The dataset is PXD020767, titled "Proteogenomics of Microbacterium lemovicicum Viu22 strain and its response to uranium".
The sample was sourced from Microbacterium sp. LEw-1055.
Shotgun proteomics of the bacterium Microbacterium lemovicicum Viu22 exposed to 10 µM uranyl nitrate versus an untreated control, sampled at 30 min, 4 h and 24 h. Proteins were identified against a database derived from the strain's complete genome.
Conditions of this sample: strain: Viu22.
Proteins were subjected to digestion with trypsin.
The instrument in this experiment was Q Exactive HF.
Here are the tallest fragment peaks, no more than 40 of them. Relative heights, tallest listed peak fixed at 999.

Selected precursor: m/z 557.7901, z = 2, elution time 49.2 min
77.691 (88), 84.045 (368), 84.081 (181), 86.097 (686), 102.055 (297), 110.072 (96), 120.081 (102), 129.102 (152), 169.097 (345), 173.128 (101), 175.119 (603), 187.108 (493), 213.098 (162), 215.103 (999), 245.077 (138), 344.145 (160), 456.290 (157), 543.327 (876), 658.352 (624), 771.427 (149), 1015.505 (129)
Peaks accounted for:
y1	175.119
y4	456.290
y5	543.327
y6	658.352
y9	1015.505
b2	215.103
b3	344.145
a2	187.108
internal-PA	169.097
internal-DE	245.077
Imm-E-H2O	84.045
Imm-L/I	86.097
Imm-E	102.055
Proposed sequence: VDELDSPALR
Chance of being right: 99%
Also possible: none
Modifications: none
Chemical formula: C47H79N13O18
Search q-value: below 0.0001
Measured neutral mass: 1113.566 Da
Stretches of unproven order: P7-L9